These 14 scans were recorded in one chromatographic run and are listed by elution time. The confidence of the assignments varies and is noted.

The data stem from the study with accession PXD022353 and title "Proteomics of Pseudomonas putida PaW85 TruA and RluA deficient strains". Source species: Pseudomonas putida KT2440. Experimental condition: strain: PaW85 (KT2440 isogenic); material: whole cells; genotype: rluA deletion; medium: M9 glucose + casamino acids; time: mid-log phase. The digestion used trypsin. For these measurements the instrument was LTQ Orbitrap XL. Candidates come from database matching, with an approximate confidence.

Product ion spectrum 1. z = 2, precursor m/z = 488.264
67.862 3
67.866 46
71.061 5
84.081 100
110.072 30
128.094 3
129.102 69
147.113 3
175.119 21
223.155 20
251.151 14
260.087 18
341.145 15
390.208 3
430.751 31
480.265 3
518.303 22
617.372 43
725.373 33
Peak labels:
y1 +R: 175.119
y3 +NT: 390.208
y4 +K: 518.303
y5 +V: 617.372
y8(2+) +GSV: 430.751
b3 +DGS: 260.087
b4-H2O: 341.145
Imm-K-NH3: 84.081
First choice: DGSVVKNTR [secure]
Mods: none
Elemental formula: C39H70N14O15
Species: Pseudomonas putida
Observed mass: 974.513 Da
Order not fixed by the main ion series: G2-S3, N7-T8

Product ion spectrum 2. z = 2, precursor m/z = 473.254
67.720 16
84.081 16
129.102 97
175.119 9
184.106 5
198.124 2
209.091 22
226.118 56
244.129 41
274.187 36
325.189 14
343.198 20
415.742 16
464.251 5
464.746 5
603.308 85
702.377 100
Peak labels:
y1 +R: 175.119
y2 +V: 274.187
y5 +EAE: 603.308
y6 +V: 702.377
y7(2+) +K: 415.742
b2 +DK: 244.129
b3 +V: 343.198
b2-H2O: 226.118
b3-H2O: 325.189
parent-H2O(2+): 464.251
Imm-K-NH3: 84.081
First choice: DKVEAEVR [uncertain]; or DKVAEVER [outside chance]
Different peptides fit this precursor.
Observed mass: 944.493 Da

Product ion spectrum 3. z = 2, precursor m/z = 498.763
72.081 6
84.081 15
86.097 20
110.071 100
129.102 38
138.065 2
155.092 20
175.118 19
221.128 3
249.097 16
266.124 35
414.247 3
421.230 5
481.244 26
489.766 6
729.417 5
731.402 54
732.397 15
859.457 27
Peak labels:
y1 +R: 175.118
y7: 731.402
y8 +Q: 859.457
b2 +HQ: 266.124
y4-H2O: 414.247
y8-H2O(2+): 421.230
b2-NH3: 249.097
parent-H2O(2+): 489.766
Imm-V: 72.081
Imm-L/I: 86.097
Imm-H: 110.071
First choice: HQGIEASVR [favoured]
Observed mass: 995.511 Da

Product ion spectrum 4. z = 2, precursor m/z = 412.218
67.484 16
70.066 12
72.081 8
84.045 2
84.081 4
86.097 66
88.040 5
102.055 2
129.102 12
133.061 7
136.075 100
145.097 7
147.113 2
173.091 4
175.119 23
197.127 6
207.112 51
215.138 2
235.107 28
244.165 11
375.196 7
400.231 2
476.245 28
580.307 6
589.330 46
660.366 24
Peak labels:
y1 +R: 175.119
y3 +AE: 375.196
y4 +T: 476.245
y5 +L: 589.330
y6 +A: 660.366
b2 +YA: 235.107
a2: 207.112
int. TA-CO: 145.097
int. TA: 173.091
int. LT-H2O: 197.127
int. LT: 215.138
Imm-E-H2O: 84.045
Imm-L/I: 86.097
Imm-E: 102.055
Imm-Y: 136.075
First choice: YALTAER [probable]
Mods: none
Elemental formula: C36H58N10O12
Species: Pseudomonas putida
Observed mass: 822.421 Da
Order not fixed by the main ion series: A5-E6

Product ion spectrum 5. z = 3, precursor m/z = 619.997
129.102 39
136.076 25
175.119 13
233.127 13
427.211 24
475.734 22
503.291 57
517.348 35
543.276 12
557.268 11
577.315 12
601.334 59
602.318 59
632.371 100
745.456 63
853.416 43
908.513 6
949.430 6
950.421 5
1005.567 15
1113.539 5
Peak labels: no assignments
First choice: no reliable match
Observed mass: 1856.969 Da

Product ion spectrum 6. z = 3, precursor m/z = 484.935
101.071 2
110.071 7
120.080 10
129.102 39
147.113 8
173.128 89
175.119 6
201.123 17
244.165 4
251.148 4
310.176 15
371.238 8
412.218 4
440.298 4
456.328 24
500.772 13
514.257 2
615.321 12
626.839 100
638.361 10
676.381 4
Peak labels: no assignments
First choice: unknown
Observed mass: 1451.783 Da

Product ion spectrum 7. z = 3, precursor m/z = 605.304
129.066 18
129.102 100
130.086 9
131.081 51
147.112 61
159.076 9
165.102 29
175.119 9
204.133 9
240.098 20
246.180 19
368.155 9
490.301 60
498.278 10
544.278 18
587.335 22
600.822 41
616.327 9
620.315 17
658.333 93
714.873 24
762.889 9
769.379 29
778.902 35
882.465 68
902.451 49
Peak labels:
y1 +R: 175.119
y8(2+): 544.278
y9(2+) +L: 600.822
y10(2+) +D: 658.333
y11(2+) +L: 714.873
y12(2+) +Q: 778.902
b2-H2O: 240.098
b3-H2O: 368.155
First choice: EQQLDLEEQREQLR [probable]
Mods: none
Elemental formula: C74H124N24O29
Species: Pseudomonas putida
Observed mass: 1812.890 Da
Order not fixed by the main ion series: E1-Q2, E7-L13

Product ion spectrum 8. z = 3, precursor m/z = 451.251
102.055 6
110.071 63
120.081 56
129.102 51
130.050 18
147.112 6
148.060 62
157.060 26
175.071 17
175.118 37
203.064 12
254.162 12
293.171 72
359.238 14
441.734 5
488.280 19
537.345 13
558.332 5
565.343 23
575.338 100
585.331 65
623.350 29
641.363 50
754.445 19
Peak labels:
y1 +R: 175.118
y3 +LA: 359.238
y4 +E: 488.280
y5 +P: 585.331
y5(2+): 293.171
y10(2+): 575.338
b2 +SD: 203.064
a2: 175.071
int. PR: 254.162
int. PRPTL: 565.343
Imm-E: 102.055
First choice: SDPRPTLPELAR [favoured]
Observed mass: 1350.731 Da

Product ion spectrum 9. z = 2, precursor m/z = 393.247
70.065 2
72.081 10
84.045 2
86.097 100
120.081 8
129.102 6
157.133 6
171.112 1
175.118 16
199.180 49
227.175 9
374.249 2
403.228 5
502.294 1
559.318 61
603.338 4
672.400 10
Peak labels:
y1 +R: 175.118
y3 +LD: 403.228
y4 +V: 502.294
y5 +G: 559.318
y6 +L: 672.400
b2 +LL: 227.175
a2: 199.180
int. LG: 171.112
Imm-V: 72.081
Imm-L/I: 86.097
First choice: LLGVLDR [favoured]
Observed mass: 784.479 Da

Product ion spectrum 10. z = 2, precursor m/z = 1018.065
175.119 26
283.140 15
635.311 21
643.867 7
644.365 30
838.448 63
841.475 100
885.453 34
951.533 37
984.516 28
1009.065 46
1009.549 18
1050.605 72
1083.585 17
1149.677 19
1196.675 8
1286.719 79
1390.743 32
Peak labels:
y1 +R: 175.119
y6: 644.365
y8 +GH: 838.448
y9 +I: 951.533
y10 +V: 1050.605
y11 +V: 1149.677
y12 +H: 1286.719
y12(2+): 643.867
y16(2+): 841.475
parent-H2O(2+): 1009.065
parent-NH3(2+): 1009.549
int. PQG: 283.140
First choice: [Gln->pyro-Glu]-QLEPQGIHVVIGHGAELVR [probable]
Mods: cyclisation to pyroglutamate on the N-terminus
Elemental formula: C91H147N27O26
Species: Pseudomonas putida
Observed mass: 2034.115 Da
Order not fixed by the main ion series: Q1-E3, P4-I7, G12-H13, G14-V18

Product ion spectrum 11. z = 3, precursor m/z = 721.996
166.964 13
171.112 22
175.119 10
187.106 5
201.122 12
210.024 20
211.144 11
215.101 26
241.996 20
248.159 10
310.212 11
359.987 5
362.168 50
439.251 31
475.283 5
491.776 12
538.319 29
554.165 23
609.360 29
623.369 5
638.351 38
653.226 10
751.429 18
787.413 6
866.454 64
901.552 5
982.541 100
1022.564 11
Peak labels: no assignments
First choice: no reliable match
Observed mass: 2162.966 Da

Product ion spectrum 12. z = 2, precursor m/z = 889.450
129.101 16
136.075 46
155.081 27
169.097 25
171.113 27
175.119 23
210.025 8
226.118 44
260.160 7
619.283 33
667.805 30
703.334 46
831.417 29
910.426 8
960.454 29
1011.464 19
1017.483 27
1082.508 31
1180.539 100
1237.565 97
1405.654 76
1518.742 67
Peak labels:
y3 +IGA: 260.160
b7: 831.417
b8 +E: 960.454
b9 +G: 1017.483
b10 +Y: 1180.539
b11 +G: 1237.565
b11(2+): 619.283
b12(2+) +P: 667.805
b13 +A: 1405.654
b13(2+): 703.334
b14 +L: 1518.742
int. GP: 155.081
int. PA: 169.097
int. IG: 171.113
int. GPA: 226.118
Imm-Y: 136.075
First choice: RMPAEFVEGYGPALIGA [probable]
Mods: none
Elemental formula: C81H124N20O23S
Species: Pseudomonas putida
Observed mass: 1776.885 Da
Order not fixed by the main ion series: R1-V7, I15-A17

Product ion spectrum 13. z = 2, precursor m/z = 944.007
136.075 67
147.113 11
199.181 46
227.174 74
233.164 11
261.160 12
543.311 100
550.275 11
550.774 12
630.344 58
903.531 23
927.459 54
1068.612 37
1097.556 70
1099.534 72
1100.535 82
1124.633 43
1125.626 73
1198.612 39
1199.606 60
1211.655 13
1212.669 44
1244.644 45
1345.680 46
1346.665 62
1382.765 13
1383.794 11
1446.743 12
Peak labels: no assignments
First choice: no reliable match
Observed mass: 1885.999 Da

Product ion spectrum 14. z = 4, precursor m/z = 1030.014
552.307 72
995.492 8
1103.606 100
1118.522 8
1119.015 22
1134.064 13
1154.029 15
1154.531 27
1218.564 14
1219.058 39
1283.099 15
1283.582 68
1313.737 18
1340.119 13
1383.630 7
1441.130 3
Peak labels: no assignments
First choice: no confident match
Observed mass: 4116.027 Da